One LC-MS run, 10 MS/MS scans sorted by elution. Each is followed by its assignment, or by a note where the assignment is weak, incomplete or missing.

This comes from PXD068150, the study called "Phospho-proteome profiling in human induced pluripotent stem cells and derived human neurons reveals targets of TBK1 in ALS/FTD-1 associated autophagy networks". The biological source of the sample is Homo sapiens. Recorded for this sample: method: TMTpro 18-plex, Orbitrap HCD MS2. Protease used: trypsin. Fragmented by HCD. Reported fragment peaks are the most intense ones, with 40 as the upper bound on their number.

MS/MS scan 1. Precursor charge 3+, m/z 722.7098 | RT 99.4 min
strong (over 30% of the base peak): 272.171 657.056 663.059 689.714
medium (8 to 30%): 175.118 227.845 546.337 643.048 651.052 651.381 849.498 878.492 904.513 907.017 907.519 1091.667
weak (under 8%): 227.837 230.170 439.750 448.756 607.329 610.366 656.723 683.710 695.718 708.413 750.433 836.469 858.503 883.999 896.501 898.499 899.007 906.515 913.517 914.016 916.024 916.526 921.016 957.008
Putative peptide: (+304.21)-K(+304.21)LS(+79.97)GDQPAART(+79.97)PR as its M+1 isotope - 90%
Residues whose order the peaks leave open: K1-T11
Marked peaks: 175.118 y1 | 272.171 y2 | 439.750 y8-H3PO4++ | 546.337 b5-H3PO4++ | 610.366 b6-H3PO4++ | 689.714 p-H3PO4+++ | 750.433 y7-H3PO4 | 878.492 y8-H3PO4 | 898.499 b11-H3PO4++ | 899.007 b11-H3PO4++ 13C | 1091.667 b5-H3PO4

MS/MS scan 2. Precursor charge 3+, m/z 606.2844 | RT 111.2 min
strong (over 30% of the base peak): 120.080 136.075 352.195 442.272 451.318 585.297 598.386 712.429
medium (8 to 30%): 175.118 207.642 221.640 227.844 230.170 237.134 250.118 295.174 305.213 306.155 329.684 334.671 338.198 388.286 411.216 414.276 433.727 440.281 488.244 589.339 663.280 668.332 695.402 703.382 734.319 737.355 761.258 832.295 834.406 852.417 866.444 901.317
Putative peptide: (+304.21)-HFNYPST(+79.97)PPSER as its M+1 isotope - 85%
Residues whose order the peaks leave open: P5-T7, P9-E11
Marked peaks: 120.080 imm. F | 136.075 imm. Y | 175.118 y1 | 221.640 b1++ | 295.174 b2++ | 305.213 whole tag | 334.671 y6-H3PO4++ | 352.195 b3++ | 414.276 a1 | 433.727 b4++ | 442.272 b1 | 488.244 y4 | 585.297 y5 | 589.339 b2 | 668.332 y6-H3PO4 | 703.382 b3 | 852.417 y8-H3PO4 | 866.444 b4

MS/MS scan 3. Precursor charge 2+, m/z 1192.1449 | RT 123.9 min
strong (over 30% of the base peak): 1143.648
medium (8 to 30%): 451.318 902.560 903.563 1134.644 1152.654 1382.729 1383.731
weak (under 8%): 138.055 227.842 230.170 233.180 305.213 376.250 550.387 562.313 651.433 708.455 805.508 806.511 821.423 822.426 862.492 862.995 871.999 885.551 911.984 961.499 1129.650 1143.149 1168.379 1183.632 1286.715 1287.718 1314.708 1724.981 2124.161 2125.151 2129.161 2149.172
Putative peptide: (+304.21)-AADGGERPLAAS(+79.97)PPGTVK(+304.21) as its M+1 isotope - 90%
Residues whose order the peaks leave open: A2-D3, G4-R7, P8-S12
Marked peaks: 305.213 whole tag | 376.250 b1 | 451.318 y1 | 550.387 y2 | 562.313 b3 | 651.433 y3 | 708.455 y4 | 805.508 y5 | 806.511 y5 13C | 902.560 y6 | 903.563 y6 13C | 961.499 b7 | 1382.729 b12-H3PO4 | 1383.731 b12-H3PO4 13C

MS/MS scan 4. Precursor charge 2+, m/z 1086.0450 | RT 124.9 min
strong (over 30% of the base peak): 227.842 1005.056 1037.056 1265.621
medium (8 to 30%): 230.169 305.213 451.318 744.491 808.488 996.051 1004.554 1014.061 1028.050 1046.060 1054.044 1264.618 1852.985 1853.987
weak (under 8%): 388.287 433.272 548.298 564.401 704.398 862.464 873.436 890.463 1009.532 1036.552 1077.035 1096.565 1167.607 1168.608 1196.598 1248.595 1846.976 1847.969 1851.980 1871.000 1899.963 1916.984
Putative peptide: (+304.21)-QDRGEFSAS(+79.97)PM(+15.99)LK(+304.21) as its M+1 isotope - 65%; else (+304.21)-QDRGEFS(+79.97)ASPM(+15.99)LK(+304.21) as its M+1 isotope - 25%
Same sequence; the site is what is uncertain.
Marked peaks, assuming the first: 305.213 whole tag | 433.272 b1 | 451.318 y1 | 548.298 b2 | 564.401 y2 | 704.398 b3 | 744.491 y4-CH4SO | 808.488 y4 | 862.464 a5 | 873.436 b5-NH3 | 890.463 b5 | 1036.552 p-H3PO4++ | 1037.056 p-H3PO4++ 13C | 1077.035 p-NH3++ | 1264.618 b9-H3PO4 | 1265.621 b9-H3PO4 13C

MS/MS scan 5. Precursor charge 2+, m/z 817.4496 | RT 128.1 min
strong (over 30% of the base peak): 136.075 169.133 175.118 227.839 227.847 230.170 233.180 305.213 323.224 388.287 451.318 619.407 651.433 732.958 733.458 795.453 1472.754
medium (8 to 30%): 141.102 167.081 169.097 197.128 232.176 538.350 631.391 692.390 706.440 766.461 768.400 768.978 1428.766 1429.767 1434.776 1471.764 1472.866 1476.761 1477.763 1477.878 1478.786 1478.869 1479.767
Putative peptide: (+304.21)-EYEAALN(+0.98)SK(+304.21) - 35%
Marked peaks: 136.075 imm. Y | 305.213 whole tag | 451.318 y1 | 538.350 y2 | 766.461 y4

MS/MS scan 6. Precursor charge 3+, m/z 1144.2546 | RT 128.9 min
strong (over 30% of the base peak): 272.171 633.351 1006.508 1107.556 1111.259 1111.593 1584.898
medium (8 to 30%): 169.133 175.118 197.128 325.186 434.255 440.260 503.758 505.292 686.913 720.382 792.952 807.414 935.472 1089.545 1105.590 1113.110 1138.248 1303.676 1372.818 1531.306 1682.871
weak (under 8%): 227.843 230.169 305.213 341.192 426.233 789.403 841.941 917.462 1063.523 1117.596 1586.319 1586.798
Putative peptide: (+304.21)-EAQSSQATPVQTSQPDSSNIVK(+304.21)VS(+79.97)PR as its M+1 isotope - 98%
Residues whose order the peaks leave open: P9-V10, Q11-Q14, P15-S24
Marked peaks: 169.133 PV-CO internal | 175.118 y1 | 197.128 PV internal | 272.171 y2 | 305.213 whole tag | 325.186 PVQ internal | 341.192 y3-H3PO4 | 426.233 TPVQ internal | 434.255 b1 | 440.260 y4-H3PO4 | 505.292 b2 | 633.351 b3 | 686.913 y10-H3PO4++ | 720.382 b4 | 789.403 b5-H2O | 792.952 y12-H3PO4++ | 807.414 b5 | 841.941 y12++ | 917.462 b6-H2O | 935.472 b6 | 1006.508 b7 | 1089.545 b8-H2O | 1107.556 b8 | 1111.259 p-H3PO4+++ | 1111.593 p-H3PO4+++ 13C | 1113.110 y18-H3PO4++ | 1138.248 p-NH3+++ | 1303.676 b10 | 1372.818 y10-H3PO4 | 1584.898 y12-H3PO4 | 1682.871 y12

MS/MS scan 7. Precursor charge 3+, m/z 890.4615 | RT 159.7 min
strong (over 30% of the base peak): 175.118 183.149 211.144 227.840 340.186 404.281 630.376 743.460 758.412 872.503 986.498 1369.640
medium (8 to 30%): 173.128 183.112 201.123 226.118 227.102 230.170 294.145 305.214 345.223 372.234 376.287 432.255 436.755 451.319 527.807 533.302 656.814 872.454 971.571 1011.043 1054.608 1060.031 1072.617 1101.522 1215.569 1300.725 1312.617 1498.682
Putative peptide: (+304.21)-VPEIEVTVEGPNN(+0.98)NNPQTSAVR - 95%
Residues whose order the peaks leave open: P2-E3, P16-Q17, A20-V21
Marked peaks: 173.128 VT-CO internal | 175.118 y1 | 183.112 VT-H2O internal | 201.123 VT internal | 226.118 PQ internal | 227.102 PE internal | 305.214 whole tag | 340.186 PEI internal | 345.223 y3 | 376.287 a1 | 404.281 b1 | 432.255 y4 | 533.302 y5 | 630.376 b3 | 656.814 y12++ | 743.460 b4 | 758.412 y7 | 872.454 y8 | 872.503 b5 | 971.571 b6 | 986.498 y9 | 1054.608 b7-H2O | 1072.617 b7 | 1101.522 y10 | 1215.569 y11 | 1300.725 b9 | 1312.617 y12 | 1369.640 y13 | 1498.682 y14

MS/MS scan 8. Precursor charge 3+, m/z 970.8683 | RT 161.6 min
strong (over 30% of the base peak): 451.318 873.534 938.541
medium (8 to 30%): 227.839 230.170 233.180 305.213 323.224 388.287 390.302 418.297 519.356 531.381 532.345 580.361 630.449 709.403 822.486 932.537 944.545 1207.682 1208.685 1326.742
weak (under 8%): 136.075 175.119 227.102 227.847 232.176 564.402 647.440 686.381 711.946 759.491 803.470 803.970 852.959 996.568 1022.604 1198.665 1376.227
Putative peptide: (+304.21)-IIVEETK(+304.21)S(+79.97)N(+0.98)GQTVIEEK(+304.21) - 90%
Residues whose order the peaks leave open: E5-N9, G10-Q11, T12-V13
Marked peaks: 305.213 whole tag | 390.302 a1 | 418.297 b1 | 451.318 y1 | 531.381 b2 | 580.361 y2 | 630.449 b3 | 709.403 y3 | 759.491 b4 | 803.470 b9-H3PO4++ | 803.970 b9-H3PO4++ 13C | 822.486 y4 | 1022.604 y6 | 1207.682 y8 | 1208.685 y8 13C

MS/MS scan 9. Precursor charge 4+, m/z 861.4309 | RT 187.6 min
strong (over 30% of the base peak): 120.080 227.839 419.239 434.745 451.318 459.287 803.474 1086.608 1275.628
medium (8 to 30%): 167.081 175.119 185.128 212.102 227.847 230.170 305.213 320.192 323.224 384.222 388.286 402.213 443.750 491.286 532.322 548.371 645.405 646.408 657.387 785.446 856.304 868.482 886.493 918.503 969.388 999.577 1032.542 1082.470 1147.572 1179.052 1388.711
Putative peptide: (+304.21)-PGPTQTLSPNGENNNDIIQDNN(+0.98)GTIIPFR as its M+1 isotope - 90%
Residues whose order the peaks leave open: P1-G2, P3-T4, P9-I17, G23-T24, P27-F28
Marked peaks: 120.080 imm. F | 175.119 y1 | 212.102 PN internal | 305.213 whole tag | 402.213 y3-NH3 | 419.239 y3 | 459.287 b2 | 532.322 y4 | 645.405 y5 | 646.408 y5 13C | 657.387 b4 | 785.446 b5 | 803.474 y7 | 868.482 b6-H2O | 886.493 b6 | 918.503 y8 | 999.577 b7 | 1032.542 y9 | 1086.608 b8 | 1147.572 y10 | 1275.628 y11 | 1388.711 y12

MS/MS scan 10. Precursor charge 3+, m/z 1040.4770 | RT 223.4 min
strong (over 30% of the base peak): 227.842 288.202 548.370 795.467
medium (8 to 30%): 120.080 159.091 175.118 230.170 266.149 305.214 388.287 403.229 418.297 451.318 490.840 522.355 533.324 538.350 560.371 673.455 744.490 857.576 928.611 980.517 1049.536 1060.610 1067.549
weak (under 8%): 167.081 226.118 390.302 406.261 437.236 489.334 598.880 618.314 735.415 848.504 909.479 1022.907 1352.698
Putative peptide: (+304.21)-IDTTSSASWVAGS(+79.97)FS(+79.97)PVS(+79.97)PPVVDLR - 90%
Residues whose order the peaks leave open: W9-V10, A11-S18, P19-V22
Marked peaks: 120.080 imm. F | 159.091 imm. W | 175.118 y1 | 288.202 y2 | 305.214 whole tag | 390.302 a1 | 403.229 y3 | 418.297 b1 | 533.324 b2 | 735.415 b4 | 795.467 y7 | 909.479 b6 | 980.517 b7 | 1049.536 b8-H2O | 1060.610 y10-H3PO4 | 1067.549 b8 | 1352.698 b10